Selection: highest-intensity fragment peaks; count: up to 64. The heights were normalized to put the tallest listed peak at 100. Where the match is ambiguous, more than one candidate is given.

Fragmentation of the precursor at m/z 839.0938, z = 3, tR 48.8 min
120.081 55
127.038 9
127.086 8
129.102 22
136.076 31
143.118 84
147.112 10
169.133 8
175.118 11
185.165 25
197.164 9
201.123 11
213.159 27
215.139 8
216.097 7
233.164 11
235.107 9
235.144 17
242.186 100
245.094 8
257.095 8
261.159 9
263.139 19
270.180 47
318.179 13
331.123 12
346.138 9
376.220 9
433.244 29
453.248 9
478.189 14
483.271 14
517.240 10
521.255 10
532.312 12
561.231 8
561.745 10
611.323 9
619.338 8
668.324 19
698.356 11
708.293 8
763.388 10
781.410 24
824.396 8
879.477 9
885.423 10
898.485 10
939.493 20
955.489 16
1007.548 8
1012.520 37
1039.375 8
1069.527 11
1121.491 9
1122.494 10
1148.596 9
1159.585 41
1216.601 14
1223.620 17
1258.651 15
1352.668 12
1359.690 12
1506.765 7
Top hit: [+57.0215]-LVYVFSQDFTVFGGSLSGAHAQK - 0.70
Assigned peaks: 242.186 -> a2, 143.118 -> a1, 120.081 -> imm. F, 270.180 -> b2, 1159.585 -> y12, 1012.520 -> y11, 136.076 -> imm. Y, 433.244 -> b3, 129.102 -> y1-H2O, 263.139 -> int VY, 235.144 -> int VY-CO, 955.489 -> y10, 1258.651 -> y13, 478.189 -> int FSQD, 483.271 -> y4, 1359.690 -> y14, 331.123 -> int SQD, 532.312 -> b4, 201.123 -> int TV, 698.356 -> y7, 147.112 -> y1, 611.323 -> y6, 235.107 -> int FS, 216.097 -> int SQ, 1506.765 -> y15

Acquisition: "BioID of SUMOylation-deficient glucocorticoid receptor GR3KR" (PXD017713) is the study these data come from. The sample is from Homo sapiens. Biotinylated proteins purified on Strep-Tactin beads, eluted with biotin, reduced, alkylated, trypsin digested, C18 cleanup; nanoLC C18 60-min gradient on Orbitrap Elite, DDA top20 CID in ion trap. Sample details: strain: Flp-In 293 T-REx; material: cells; genotype: BirA*-GR3KR SUMOylation-deficient glucocorticoid receptor (K277,293,703R), tetracycline-inducible; treatment: dexamethasone; time: 6 h; extract: Strep-Tactin biotin pull-down. The sample was digested using trypsin. These are HCD spectra acquired on LTQ Orbitrap Elite.